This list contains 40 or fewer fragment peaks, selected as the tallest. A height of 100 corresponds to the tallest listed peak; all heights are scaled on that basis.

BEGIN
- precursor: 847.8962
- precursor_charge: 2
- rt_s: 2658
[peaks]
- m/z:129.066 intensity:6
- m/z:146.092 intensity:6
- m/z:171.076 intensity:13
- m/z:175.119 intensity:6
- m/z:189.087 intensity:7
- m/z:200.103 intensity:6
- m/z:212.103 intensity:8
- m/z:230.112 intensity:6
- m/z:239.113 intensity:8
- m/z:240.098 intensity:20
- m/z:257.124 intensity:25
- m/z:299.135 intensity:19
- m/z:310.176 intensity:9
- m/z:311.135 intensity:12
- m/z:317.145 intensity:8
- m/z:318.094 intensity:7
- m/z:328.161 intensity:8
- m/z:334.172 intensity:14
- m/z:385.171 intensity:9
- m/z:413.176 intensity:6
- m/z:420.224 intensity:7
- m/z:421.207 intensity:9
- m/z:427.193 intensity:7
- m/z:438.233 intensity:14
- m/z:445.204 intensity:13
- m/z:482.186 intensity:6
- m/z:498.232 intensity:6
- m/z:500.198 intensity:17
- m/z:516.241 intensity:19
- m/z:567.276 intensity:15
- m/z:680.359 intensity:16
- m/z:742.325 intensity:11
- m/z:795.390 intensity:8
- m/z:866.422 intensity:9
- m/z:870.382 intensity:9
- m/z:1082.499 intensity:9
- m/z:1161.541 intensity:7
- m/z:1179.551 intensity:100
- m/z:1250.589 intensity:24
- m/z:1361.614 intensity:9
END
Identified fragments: 310.176 (y2 +YK) | 438.233 (y3 +Q) | 567.276 (y4 +E) | 680.359 (y5 +L) | 795.390 (y6 +D) | 866.422 (y7 +A) | 498.232 (y8 2+ +E) | 1082.499 (y9 +S) | 1179.551 (y10 +P) | 1250.589 (y11 +A) | 189.087 (b2 +ST) | 317.145 (b3 +Q) | 445.204 (b4 +Q) | 516.241 (b5 +A) | 420.224 (y3-H2O) | 421.207 (y3-NH3) | 1161.541 (y10-H2O) | 1361.614 (y12-NH3) | 171.076 (b2-H2O) | 299.135 (b3-H2O) | 427.193 (b4-H2O) | 200.103 (int QA) | 212.103 (int TQ-H2O) | 230.112 (int TQ) | 257.124 (int QQ) | 328.161 (int QQA) | 385.171 (int APSE) | 500.198 (int PSEAD)
ID: STQQAPSEADLEQYK (99%)
Modified residues: none
Mass error: -1.0 ppm
Cleavages seen: 12 of 14
Observed mass: 1693.778 Da
Order not fixed by the main ion series: S1-T2, Y14-K15

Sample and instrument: The sample was obtained from Homo sapiens. Sample conditions: clinical group: histologically normal; time: adult; material: B cells; extract: basic reversed-phase peptide fractionation; method: basic reversed-phase fractionation, LTQ Orbitrap Elite; fraction: 16. Fragmentation mode: HCD.